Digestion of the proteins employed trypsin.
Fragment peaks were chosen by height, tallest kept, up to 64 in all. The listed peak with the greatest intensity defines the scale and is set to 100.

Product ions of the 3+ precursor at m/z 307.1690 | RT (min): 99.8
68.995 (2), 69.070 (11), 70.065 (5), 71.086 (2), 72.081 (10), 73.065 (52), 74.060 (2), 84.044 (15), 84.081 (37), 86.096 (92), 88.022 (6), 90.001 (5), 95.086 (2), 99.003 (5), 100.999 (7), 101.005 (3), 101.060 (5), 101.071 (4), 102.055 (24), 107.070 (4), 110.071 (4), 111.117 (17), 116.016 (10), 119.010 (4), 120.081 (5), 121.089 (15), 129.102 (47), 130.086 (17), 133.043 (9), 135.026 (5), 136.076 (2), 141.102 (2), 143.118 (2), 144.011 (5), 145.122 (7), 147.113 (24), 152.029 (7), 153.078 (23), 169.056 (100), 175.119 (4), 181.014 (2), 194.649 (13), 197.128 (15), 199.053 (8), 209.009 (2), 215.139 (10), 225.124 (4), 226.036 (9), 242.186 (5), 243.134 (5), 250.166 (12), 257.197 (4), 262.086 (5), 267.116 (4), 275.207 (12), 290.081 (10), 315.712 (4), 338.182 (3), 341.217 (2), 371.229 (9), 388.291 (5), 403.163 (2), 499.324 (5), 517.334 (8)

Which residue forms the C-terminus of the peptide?
Lysine, K.

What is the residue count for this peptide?
It contains 7 residues.

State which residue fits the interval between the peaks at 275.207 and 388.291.
That is a gap of 113.084, so it matches leucine or isoleucine (L/I) (residue mass 113.084).

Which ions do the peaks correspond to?
74.060 [y(1)(2+)]; 84.044 [imm E-18]; 84.081 [imm K-17]; 86.096 [imm L/I]; 102.055 [imm E]; 129.102 [y(1)-18]; 130.086 [y(1)-17]; 133.043 [a(1)]; 147.113 [y(1)]; 194.649 [y(3)(2+)]; 250.166 [y(4)-18(2+)]; 257.197 [y(2)-18]; 262.086 [a(2)]; 275.207 [y(2)]; 290.081 [b(2)]; 315.712 [y(5)(2+)]; 371.229 [y(6)-18(2+)]; 388.291 [y(3)]; 403.163 [b(3)]; 499.324 [y(4)-18]; 517.334 [y(4)]

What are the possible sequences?
C(cam)EIEIKK [98%]

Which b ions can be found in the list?
b2 and b3.

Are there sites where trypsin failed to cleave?
1 skipped, after K6.

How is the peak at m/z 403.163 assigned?
What appears at m/z 403.163 is b(3), namely the first 3 residues (CEI), charge 1+.

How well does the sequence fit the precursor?
The calculated m/z equals 307.1688; accordingly, the error equals +0.8 ppm.